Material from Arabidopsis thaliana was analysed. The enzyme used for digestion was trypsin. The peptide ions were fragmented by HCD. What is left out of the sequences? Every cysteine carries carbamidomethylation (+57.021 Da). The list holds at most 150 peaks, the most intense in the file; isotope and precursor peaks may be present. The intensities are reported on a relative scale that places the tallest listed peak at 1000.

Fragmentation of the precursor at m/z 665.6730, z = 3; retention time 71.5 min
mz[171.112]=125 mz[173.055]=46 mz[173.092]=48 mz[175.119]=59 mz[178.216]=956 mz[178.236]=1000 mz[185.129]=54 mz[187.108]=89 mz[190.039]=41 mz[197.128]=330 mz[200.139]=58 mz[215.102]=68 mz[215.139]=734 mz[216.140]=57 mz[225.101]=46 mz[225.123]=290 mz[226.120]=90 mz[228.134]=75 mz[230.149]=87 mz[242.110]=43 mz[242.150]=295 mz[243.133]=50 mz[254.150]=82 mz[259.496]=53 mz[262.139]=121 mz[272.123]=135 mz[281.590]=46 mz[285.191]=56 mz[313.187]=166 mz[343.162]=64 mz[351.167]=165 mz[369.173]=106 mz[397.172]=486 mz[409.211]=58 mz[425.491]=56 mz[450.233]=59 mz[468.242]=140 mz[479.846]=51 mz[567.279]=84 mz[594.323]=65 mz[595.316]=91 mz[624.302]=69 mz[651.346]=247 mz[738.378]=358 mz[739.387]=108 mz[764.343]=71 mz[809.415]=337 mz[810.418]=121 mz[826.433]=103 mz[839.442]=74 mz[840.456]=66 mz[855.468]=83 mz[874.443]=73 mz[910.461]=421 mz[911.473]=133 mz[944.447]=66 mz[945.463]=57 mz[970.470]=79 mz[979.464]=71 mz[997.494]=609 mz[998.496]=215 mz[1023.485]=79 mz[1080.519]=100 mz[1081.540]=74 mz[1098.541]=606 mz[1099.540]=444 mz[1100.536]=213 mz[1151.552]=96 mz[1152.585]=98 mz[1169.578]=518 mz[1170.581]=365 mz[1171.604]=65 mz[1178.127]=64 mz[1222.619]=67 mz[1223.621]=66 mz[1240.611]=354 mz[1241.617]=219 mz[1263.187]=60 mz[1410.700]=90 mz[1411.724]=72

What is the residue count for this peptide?
A total of 21 residues.

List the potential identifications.
ELGDVAGLAATSTASGGKFDK [99%]

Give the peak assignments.
262.139 [y2]; 409.211 [y3]; 594.323 [y5]; 651.346 [y6]; 738.378 [y7]; 809.415 [y8]; 910.461 [y9]; 997.494 [y10]; 1098.541 [y11]; 1169.578 [y12]; 1240.611 [y13]; 243.133 [b2]; 826.433 [b9]; 1080.519 [y11-H2O]; 225.123 [b2-H2O]; 397.172 [b4-H2O]; 567.279 [b6-H2O]; 624.302 [b7-H2O]; 215.139 [a2]; 171.112 [internal-LG]; 173.055 [internal-GD]; 173.092 [internal-AT]; 185.129 [internal-LA]; 187.108 [internal-DV-CO]; 215.102 [internal-DV]; 228.134 [internal-VAG]; 242.150 [internal-AGL]; 272.123 [internal-GDV]; 313.187 [internal-AGLA]; 343.162 [internal-GDVA]; 216.140 [a2 isotope]; 739.387 [y7 isotope]; 810.418 [y8 isotope]; 998.496 [y10 isotope]; 1099.540 [y11 isotope]; 1100.536 [y11 2nd isotope]; 1170.581 [y12 isotope]; 1241.617 [y13 isotope]